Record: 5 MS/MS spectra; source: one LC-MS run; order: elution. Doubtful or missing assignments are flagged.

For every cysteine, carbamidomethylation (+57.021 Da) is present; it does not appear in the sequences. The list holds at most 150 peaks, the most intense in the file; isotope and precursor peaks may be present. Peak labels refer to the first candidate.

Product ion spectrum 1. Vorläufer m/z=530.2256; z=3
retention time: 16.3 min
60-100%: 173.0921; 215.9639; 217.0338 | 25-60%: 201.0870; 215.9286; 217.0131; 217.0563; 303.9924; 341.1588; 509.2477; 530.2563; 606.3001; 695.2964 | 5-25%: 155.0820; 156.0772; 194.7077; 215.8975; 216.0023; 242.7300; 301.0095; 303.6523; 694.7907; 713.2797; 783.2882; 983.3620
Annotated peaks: 156.0772 y1, 341.1588 y4, 509.2477 y6, 606.3001 y7, 303.6523 y7^2, 694.7907 y14^2, 201.0870 b2, 983.3620 b9, 173.0921 a2, 695.2964 y14^2 M+1
Possible peptides:
- AEDSEDHQAPPAAGGH (90%)
Modifications: none | Calculated monoisotopic mass: 1587.6550 Da | Source protein: Major facilitator superfamily domain containing 6 (MFSD6, A0A3Q1LNG3) | Protein's organism: Bos taurus | Neutral mass: 1587.655 Da

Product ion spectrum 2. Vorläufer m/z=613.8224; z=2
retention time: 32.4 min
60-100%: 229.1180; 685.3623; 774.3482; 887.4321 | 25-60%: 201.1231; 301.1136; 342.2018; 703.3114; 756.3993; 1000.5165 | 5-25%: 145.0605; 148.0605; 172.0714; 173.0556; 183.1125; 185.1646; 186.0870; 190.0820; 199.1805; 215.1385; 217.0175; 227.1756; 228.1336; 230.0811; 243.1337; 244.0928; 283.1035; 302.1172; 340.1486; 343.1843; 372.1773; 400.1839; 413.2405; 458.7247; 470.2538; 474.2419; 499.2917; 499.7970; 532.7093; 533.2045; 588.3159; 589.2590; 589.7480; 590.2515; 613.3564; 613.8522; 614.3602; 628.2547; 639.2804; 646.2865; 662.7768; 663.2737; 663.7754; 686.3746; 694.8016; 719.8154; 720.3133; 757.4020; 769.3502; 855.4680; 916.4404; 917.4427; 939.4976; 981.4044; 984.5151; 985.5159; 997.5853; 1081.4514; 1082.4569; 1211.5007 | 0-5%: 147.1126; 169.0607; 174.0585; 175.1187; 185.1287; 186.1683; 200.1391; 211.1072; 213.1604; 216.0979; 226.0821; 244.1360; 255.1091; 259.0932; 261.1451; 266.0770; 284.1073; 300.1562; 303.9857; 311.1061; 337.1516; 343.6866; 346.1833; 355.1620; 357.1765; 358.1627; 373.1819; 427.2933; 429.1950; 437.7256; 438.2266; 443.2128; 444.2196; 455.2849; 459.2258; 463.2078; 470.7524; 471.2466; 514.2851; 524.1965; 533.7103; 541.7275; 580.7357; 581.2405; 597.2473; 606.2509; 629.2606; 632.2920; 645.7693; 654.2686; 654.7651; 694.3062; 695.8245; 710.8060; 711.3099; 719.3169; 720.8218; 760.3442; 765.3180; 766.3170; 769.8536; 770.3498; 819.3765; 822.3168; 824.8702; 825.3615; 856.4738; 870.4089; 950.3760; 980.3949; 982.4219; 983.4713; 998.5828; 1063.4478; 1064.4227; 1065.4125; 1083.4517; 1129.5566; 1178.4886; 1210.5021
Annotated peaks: 175.1187 y1, 685.3623 y7, 343.1843 y7^2, 756.3993 y8, 855.4680 y9, 984.5151 y10, 243.1337 b2, 372.1773 b3, 471.2466 b4, 215.1385 a2, 244.1360 b2 M+1, 343.6866 y7^2 M+1, 373.1819 b3 M+1, 757.4020 y8 M+1, 856.4738 y9 M+1, 985.5159 y10 M+1
Possible peptides:
- LEEVAPPASGTR (99%)
Modifications: none | Calculated monoisotopic mass: 1225.6303 Da | Source protein: Endophilin-B2 (SH3GLB2, Q08DK5) | Protein's organism: Bos taurus | Neutral mass: 1225.630 Da
Probably co-isolated: VEIIANDQGNR, 2+, precursor 614.82. Ions: 229.1180 b2, 342.2018 b3, 346.1833 y3, 455.2849 b4, 474.2419 y4, 703.3114 y6, 774.3482 y7, 887.4321 y8, 1000.5165 y9, 1129.5566 y10

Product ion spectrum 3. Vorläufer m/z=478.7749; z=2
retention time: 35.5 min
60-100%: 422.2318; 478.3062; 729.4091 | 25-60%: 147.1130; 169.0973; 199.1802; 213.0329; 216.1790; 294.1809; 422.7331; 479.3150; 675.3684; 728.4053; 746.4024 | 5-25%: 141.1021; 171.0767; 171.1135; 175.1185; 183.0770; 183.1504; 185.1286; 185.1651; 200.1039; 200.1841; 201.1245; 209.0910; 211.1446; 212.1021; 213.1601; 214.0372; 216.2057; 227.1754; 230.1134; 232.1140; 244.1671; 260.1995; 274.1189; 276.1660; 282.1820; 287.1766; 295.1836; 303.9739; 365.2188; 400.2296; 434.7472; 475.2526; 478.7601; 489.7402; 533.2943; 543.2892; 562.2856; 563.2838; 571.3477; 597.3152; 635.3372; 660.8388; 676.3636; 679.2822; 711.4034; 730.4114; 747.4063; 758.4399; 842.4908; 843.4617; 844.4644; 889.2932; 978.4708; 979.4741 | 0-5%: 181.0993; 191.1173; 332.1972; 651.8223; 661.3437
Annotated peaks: 147.1130 y1, 475.2526 y5, 562.2856 y6, 675.3684 y7, 746.4024 y8, 843.4617 y9, 422.2318 y9^2, 211.1446 b2, 282.1820 b3, 183.1504 a2, 422.7331 y9^2 M+1, 563.2838 y6 M+1, 747.4063 y8 M+1, 844.4644 y9 M+1
Possible peptides:
- IPALSPSSGK (99%)
Modifications: none | Calculated monoisotopic mass: 955.5338 Da | Source protein: KIAA1217 (KIAA1217, A0A3Q1N716) | Protein's organism: Bos taurus | Neutral mass: 955.535 Da

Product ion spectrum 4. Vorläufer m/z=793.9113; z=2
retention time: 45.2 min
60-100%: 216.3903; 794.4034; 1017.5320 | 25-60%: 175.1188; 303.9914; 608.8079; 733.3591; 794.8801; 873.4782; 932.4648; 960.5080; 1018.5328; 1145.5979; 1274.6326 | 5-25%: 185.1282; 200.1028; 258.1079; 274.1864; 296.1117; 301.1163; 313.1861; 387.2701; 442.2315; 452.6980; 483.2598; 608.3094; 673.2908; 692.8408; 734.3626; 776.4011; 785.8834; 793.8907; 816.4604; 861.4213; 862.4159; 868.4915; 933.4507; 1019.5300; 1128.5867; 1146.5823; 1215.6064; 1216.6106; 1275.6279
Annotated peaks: 175.1188 y1, 274.1864 y2, 387.2701 y3, 816.4604 y7, 873.4782 y8, 960.5080 y9, 1017.5320 y10, 1145.5979 y11, 1274.6326 y12, 185.1282 b2, 313.1861 b3, 442.2315 b4, 692.8408 y13-H2O^2, 200.1028 int AQ, 258.1079 int QE, 1018.5328 y10 M+1, 1019.5300 y10 M+2, 1275.6279 y12 M+1
Possible peptides:
- LAQEQGSGDNSLLVR (99%)
Modifications: none | Calculated monoisotopic mass: 1585.8060 Da | Source protein: Vacuolar protein sorting-associated protein 51 homolog (VPS51, A6QQ47) | Protein's organism: Bos taurus | Neutral mass: 1585.808 Da

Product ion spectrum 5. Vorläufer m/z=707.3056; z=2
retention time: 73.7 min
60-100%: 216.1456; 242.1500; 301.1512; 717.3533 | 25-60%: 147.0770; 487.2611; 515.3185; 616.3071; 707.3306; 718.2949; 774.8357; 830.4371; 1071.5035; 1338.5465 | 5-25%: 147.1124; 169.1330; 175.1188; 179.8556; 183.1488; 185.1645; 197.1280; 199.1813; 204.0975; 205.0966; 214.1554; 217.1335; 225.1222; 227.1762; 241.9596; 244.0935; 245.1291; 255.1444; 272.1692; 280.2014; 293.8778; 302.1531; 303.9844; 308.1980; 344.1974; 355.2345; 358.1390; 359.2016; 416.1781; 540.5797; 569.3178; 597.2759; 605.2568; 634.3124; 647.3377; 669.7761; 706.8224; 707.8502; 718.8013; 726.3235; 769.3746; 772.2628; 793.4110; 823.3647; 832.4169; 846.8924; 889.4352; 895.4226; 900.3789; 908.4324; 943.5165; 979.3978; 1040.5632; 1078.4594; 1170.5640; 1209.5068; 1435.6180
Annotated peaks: 147.0770 y1, 204.0975 y2, 301.1512 y3, 416.1781 y4, 772.2628 b7, 302.1531 y3 M+1
Possible peptides:
- MFGSSM(ox)DLIDPGQ (80%)
- M(ox)FGSSMDLIDPGQ (5%)
Source protein: cAMP-dependent protein kinase type II-alpha regulatory subunit (PRKAR2A, P00515) | Protein's organism: Bos taurus | Neutral mass: 1412.597 Da

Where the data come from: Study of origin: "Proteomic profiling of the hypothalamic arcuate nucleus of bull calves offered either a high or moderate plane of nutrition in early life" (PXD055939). Species of origin: Bos taurus. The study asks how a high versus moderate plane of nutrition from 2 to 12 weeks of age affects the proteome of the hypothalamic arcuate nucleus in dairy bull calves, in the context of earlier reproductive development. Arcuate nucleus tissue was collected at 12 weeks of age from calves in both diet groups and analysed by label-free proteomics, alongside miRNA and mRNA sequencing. Recorded for this sample: material: hypothalamic arcuate nucleus. The enzyme used for digestion was trypsin. Note that the data were acquired on Q Exactive HF with HCD fragmentation.